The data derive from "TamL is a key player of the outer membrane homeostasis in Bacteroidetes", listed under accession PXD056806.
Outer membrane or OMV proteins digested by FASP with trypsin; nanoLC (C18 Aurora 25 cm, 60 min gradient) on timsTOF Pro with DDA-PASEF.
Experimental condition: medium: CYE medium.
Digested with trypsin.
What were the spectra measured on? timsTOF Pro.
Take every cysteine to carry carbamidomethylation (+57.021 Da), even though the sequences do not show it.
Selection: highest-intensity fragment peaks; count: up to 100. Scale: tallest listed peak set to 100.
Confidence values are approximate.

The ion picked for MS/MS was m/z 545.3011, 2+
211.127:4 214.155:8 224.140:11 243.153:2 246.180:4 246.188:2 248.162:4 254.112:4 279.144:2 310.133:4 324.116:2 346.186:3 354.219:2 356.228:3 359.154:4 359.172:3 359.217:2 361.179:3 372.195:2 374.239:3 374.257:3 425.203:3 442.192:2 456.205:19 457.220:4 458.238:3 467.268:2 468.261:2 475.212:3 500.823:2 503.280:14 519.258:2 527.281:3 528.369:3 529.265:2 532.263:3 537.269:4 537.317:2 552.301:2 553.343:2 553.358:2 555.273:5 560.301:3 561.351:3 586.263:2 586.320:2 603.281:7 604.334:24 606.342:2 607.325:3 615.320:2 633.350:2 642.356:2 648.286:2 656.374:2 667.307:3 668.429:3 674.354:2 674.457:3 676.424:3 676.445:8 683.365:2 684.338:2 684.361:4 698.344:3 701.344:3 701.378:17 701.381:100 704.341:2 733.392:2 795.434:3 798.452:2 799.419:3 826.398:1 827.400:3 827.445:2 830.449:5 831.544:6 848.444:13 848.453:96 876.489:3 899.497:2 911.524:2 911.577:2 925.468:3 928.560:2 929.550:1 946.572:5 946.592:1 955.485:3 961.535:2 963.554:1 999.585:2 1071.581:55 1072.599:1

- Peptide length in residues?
  It contains 9 residues.

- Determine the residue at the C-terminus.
  Lysine (K)

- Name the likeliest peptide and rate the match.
  QIFPTEQVK
Reliability: 99%
Alternative assignments: nothing close

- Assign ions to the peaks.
  * 214.16 = a2
* 224.14 = b2-H2O
* 246.18 = y2
* 356.23 = y3-H2O
* 359.15 = internal-TEQ
* 372.20 = b3-NH3
* 374.24 = y3
* 456.21 = internal-PTEQ
* 468.26 = b4-H2O
* 503.28 = y4
* 555.27 = internal-PTEQV
* 586.32 = y5-H2O
* 604.33 = y5
* 683.37 = y6-H2O
* 684.36 = y6-NH3
* 698.34 = b6-H2O
* 701.38 = y6
* 848.45 = y7
* 925.47 = b8-H2O
* 961.54 = y8

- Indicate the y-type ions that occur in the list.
  y2, y3, y4, y5, y6, y7 and y8.

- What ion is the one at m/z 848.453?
  For m/z 848.453, the assignment is y7: the last 7 residues (FPTEQVK), charge 1+.

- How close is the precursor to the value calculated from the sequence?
  The error is +1.0 ppm relative to the theoretical m/z of 545.3006.